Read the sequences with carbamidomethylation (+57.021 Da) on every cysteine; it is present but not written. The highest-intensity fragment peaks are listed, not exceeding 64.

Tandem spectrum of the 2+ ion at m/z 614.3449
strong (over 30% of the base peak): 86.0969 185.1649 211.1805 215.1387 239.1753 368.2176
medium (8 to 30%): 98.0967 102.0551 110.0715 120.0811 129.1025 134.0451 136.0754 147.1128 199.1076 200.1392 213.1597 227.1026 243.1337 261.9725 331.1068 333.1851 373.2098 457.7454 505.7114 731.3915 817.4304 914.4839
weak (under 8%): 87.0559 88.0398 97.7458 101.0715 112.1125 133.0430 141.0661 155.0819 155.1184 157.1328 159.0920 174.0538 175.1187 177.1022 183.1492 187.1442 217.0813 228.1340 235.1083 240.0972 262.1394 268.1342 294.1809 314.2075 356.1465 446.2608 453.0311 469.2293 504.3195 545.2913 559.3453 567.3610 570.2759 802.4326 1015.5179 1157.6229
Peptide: VLTPEELLADK (near certain)
Calculated monoisotopic mass: 1226.6758 Da | Share of listed intensity explained: 31% | Cleavages seen: 7 of 10 | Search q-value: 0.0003 | From protein: Eukaryotic translation initiation factor 3 subunit J (EIF3J, A0A8C0NGL3) | Protein positions: 108-118 | Organism: Canis lupus | Measured neutral mass: 1226.675 Da
Marked peaks:
86.0969  Imm-L/I
88.0398  Imm-D
102.0551  Imm-E
129.1025  y1-H2O
147.1128  y1
185.1649  a2
213.1597  b2
262.1394  y2
314.2075  b3
356.1465  internal PEE
446.2608  y4
457.7454  y8++
469.2293  internal PEEL
559.3453  y5
817.4304  y7
914.4839  y8

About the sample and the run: The sample was taken from Canis lupus familiaris. Experimental condition: strain: adipose-derived mesenchymal stem cells; material: secretome (conditioned culture medium); health: healthy donor; medium: serum-free DMEM low glucose, 48 h; extract: TCA/deoxycholate protein precipitation, trypsin digest. Proteins were digested with trypsin. The peptides were measured on Q Exactive Plus.